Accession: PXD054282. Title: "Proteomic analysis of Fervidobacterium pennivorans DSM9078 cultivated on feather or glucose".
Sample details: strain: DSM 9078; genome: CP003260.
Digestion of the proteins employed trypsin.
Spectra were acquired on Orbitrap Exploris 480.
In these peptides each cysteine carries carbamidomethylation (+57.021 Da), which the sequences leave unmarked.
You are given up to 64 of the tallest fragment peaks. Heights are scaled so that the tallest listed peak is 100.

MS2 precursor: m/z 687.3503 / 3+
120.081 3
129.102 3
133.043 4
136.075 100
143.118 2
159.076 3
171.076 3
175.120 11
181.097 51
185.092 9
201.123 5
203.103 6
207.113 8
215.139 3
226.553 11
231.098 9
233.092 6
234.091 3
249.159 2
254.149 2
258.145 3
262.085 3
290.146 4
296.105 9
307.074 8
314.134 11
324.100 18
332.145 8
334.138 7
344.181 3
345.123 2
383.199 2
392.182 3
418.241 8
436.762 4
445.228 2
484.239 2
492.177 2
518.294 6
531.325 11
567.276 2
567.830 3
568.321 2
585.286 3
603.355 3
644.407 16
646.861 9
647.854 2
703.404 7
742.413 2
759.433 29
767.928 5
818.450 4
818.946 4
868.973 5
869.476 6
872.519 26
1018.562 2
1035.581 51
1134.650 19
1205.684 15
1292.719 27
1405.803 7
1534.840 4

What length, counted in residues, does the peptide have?
17 residues.

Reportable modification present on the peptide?
No, there is none to report.

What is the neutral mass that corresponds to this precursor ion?
With 1.00728 as the proton mass, (m/z − 1.00728) × 3 = 2059.029 Da.

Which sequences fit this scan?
{"YCTTELSAVYLDILKDR": "99%"}

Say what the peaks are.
{"imm C(cam)": 133.04, "imm Y": 136.08, "internal SA": 159.08, "y(1)": 175.12, "internal TT-H2O": 185.09, "internal LS": 201.12, "internal TT": 203.10, "internal TE": 231.10, "internal CT-CO": 234.09, "internal SAV": 258.15, "internal CT": 262.09, "y(2)": 290.15, "a(2)": 296.11, "internal TTE-H2O": 314.13, "b(2)": 324.10, "internal TTE": 332.15, "internal TEL": 344.18, "internal YLD": 392.18, "y(3)": 418.24, "y(7)^2": 436.76, "internal TTEL": 445.23, "internal CTTE": 492.18, "y(8)^2": 518.29, "y(4)": 531.33, "y(9)^2": 567.83, "y(5)": 644.41, "y(11)^2": 646.86, "y(12)^2": 703.40, "y(6)-NH3": 742.41, "y(6)": 759.43, "y(13)^2": 767.93, "y(14)^2": 818.45, "y(14)^2 isotope": 818.95, "y(15)^2": 868.97, "y(15)^2 isotope": 869.48, "y(7)": 872.52, "y(8)-NH3": 1018.56, "y(8)": 1035.58, "y(9)": 1134.65, "y(10)": 1205.68, "y(11)": 1292.72, "y(12)": 1405.80, "y(13)": 1534.84}

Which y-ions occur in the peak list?
y1, y2, y3, y4, y5, y6, y7, y8, y9, y10, y11, y12, y13, y14 and y15.

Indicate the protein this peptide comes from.
Isoleucine--tRNA ligase (ileS, Q9XDB4), residues 705 to 721.

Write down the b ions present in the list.
b2.